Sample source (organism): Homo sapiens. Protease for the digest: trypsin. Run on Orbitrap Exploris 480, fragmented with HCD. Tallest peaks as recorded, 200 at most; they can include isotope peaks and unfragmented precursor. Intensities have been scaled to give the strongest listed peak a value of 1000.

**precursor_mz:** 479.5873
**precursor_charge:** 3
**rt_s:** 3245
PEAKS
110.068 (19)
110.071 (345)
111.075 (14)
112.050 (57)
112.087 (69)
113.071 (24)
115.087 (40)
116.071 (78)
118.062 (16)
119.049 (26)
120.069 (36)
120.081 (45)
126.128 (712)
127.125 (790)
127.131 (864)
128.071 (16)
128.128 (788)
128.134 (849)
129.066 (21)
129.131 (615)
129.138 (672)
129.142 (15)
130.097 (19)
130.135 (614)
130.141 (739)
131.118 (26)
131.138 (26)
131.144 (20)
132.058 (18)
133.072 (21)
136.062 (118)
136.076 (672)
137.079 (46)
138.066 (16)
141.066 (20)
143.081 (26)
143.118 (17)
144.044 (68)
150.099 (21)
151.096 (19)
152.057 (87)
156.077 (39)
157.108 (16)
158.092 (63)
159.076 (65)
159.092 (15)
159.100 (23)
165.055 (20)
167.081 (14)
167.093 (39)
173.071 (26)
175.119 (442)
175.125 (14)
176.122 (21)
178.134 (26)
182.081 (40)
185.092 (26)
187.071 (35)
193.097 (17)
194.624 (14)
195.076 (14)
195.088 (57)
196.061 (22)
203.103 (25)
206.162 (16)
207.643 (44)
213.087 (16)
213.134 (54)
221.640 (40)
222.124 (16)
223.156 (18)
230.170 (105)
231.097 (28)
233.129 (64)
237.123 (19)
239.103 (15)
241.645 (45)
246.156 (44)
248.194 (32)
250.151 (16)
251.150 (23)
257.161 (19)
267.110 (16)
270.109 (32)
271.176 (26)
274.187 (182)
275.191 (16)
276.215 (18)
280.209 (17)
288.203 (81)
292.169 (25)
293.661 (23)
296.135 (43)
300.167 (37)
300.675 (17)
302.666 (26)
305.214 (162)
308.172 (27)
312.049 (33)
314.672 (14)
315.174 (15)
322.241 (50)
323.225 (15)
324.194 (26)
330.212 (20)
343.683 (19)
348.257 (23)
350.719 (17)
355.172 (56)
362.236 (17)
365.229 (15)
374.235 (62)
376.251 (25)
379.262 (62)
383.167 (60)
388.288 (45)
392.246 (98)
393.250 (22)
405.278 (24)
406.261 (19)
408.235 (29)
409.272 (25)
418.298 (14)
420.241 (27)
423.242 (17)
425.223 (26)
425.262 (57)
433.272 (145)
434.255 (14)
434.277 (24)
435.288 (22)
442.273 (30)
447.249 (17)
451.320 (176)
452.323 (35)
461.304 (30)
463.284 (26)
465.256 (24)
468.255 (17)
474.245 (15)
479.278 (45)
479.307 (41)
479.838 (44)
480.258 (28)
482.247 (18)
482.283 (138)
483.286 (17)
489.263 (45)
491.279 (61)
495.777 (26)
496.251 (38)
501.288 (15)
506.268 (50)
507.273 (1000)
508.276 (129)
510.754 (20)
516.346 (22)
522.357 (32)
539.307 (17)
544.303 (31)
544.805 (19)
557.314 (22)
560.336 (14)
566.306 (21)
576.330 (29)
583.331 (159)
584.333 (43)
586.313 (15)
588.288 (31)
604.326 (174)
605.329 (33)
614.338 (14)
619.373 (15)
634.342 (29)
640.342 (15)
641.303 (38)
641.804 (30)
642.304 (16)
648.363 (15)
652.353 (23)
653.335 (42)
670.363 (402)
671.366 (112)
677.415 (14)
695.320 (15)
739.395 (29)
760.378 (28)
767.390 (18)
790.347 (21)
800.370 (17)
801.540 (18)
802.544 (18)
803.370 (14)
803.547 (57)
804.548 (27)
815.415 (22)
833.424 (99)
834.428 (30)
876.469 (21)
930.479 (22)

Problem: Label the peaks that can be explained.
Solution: 110.07 is imm(H), 111.08 is imm(H) 13C, 112.09 is imm(R-NH3), 126.13 is tag reporter, 127.13 is tag reporter, 127.13 is tag reporter, 128.13 is tag reporter, 128.13 is tag reporter, 129.13 is tag reporter, 129.14 is tag reporter, 129.14 is tag reporter, 130.14 is tag reporter, 130.14 is tag reporter, 131.14 is tag reporter, 131.14 is tag reporter, 136.08 is imm(Y), 137.08 is imm(Y) 13C, 141.07 is int. TG-H2O, 157.11 is y1-H2O, 158.09 is y1-NH3, 159.08 is int. TG, 167.09 is int. GH-CO, 175.12 is y1, 176.12 is y1 13C, 185.09 is int. DP-CO, 195.09 is int. GH, 213.09 is int. DP, 213.13 is y3++, 223.16 is int. HL-CO, 241.65 is y4++, 251.15 is int. HL, 271.18 is y2-NH3, 288.20 is y2, 292.17 is y5++, 296.14 is int. TGH, 305.21 is cleaved tag, 308.17 is int. GHL, 383.17 is int. STGH, 392.25 is b1, 393.25 is b1 13C, 408.24 is y3-NH3, 425.26 is y3, 465.26 is y4-NH3, 482.28 is y4, 483.29 is y4 13C, 489.26 is b2-H2O, 507.27 is b2, 508.28 is b2 13C, 566.31 is y5-NH3, 576.33 is a3, 583.33 is y5, 584.33 is y5 13C, 586.31 is b3-H2O, 604.33 is b3, 605.33 is b3 13C, 652.35 is y6-H2O, 653.34 is y6-NH3, 670.36 is y6, 671.37 is y6 13C, 739.40 is a4, 767.39 is b4, 815.42 is y7-H2O, 833.42 is y7, 834.43 is y7 13C, 930.48 is y8

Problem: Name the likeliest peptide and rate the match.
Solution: [TMTpro]-SDPYSTGHLR - 99%

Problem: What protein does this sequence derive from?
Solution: Bromodomain-containing protein 4 (BRD4, O60885), residues 1051 to 1060.

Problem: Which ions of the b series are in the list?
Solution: b1, b2, b3 and b4.

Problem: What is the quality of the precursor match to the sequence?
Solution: Theoretical m/z 479.5866; mass error +1.4 ppm.

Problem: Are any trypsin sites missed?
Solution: It has none.